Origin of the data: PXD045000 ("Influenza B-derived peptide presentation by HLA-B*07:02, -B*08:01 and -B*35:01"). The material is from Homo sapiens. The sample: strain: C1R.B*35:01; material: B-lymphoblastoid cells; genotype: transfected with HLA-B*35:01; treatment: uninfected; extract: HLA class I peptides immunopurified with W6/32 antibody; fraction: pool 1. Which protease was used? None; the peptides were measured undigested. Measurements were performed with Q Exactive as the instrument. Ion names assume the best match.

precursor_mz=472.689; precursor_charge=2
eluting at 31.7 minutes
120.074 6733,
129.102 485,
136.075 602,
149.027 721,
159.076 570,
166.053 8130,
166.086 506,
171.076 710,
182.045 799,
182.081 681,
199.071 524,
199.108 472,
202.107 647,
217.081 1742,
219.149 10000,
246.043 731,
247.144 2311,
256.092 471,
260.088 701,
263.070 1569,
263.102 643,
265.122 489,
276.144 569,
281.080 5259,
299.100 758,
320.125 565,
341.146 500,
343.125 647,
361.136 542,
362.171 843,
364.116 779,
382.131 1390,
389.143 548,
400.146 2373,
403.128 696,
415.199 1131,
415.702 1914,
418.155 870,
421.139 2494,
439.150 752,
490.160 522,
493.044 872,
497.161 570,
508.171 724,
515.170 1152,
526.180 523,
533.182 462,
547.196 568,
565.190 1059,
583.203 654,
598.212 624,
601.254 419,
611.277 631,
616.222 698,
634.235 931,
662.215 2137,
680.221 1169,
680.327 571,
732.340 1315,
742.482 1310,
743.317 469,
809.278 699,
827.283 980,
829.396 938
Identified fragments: 166.053: y1 +M[+15.9949]; 281.080: y2 +D; 382.131: y3 +T; 439.150: y4 +G; 526.180: y5 +S; 583.203: y6 +G; 247.144: b2 +VF; 362.171: b3 +D; 217.081: y2-CH4SO; 263.070: y2-H2O; 364.116: y3-H2O; 421.139: y4-H2O; 508.171: y5-H2O; 565.190: y6-H2O; 634.235: y7-CH4SO; 680.221: y7-H2O; 827.283: y8-H2O; 219.149: a2; 159.076: GT internal; 260.088: DGS internal; 263.102: FD internal; 320.125: FDG internal; 361.136: SGTD internal
Candidate: VFDGSGTDM[+15.9949]
How sure: secure
Elemental formula: C38H57N9O17S; Calculated monoisotopic mass: 943.3593 Da; Explained intensity: 53%; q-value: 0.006; Protein match: DNA polymerase alpha catalytic subunit (POLA1, P09884); Location: 1295-1303; Taxon: Homo sapiens; Residues the ladder does not order: V1-F2